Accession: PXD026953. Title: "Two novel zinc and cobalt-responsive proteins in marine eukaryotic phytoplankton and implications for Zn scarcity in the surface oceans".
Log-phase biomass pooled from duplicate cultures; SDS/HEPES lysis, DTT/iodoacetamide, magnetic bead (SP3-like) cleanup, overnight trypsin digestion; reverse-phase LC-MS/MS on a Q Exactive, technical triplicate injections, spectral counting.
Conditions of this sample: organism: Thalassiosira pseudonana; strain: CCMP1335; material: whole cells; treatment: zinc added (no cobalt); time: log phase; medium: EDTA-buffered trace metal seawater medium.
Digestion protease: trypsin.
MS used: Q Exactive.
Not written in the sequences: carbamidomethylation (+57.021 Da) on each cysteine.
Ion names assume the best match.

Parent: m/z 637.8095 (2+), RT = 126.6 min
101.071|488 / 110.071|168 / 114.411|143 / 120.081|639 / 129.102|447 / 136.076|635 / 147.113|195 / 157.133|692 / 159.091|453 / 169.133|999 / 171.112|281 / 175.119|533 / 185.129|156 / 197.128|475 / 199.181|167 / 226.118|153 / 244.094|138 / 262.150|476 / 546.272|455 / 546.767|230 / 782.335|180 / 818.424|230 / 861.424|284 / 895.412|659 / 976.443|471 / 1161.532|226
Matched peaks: Q immonium at 101.07, F immonium at 120.08, Y immonium at 136.08, b2 at 171.11, y1 at 175.12, y7 at 861.42, y8 at 976.44, y10 at 1161.53
Proposed sequence: IGQDGFTAFYR
Assignment confidence: 0.99
Formula: C59H83N15O17; Mass error: -3.7 ppm; Intensity explained: 36%; Backbone bonds with an ion: 5 of 10; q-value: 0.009; Neutral mass: 1273.604 Da; Order not shown by the fragments: G5-Y10